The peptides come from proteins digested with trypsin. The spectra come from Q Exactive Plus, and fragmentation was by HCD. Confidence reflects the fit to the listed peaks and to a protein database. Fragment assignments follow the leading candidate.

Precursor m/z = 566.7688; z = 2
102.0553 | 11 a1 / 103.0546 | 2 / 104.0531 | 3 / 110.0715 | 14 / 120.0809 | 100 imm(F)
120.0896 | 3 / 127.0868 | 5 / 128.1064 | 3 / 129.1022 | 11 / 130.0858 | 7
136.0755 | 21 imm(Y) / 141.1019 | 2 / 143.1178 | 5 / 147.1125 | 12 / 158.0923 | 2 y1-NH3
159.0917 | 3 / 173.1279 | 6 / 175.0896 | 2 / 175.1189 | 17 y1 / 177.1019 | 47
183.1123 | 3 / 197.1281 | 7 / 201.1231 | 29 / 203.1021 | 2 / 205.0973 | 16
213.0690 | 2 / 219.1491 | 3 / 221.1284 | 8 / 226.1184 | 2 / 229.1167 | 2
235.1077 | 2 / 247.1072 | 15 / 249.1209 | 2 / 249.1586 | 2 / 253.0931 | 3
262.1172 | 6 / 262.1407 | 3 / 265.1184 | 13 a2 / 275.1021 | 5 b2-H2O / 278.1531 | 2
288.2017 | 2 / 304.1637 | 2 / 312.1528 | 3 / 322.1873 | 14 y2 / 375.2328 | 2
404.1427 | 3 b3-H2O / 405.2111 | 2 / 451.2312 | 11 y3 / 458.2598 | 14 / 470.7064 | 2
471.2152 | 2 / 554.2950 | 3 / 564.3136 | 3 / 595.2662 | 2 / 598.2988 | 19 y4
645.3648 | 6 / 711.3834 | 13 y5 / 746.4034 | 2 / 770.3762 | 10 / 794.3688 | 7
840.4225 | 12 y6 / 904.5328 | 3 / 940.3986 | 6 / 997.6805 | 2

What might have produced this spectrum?
EYELFEFR 0.99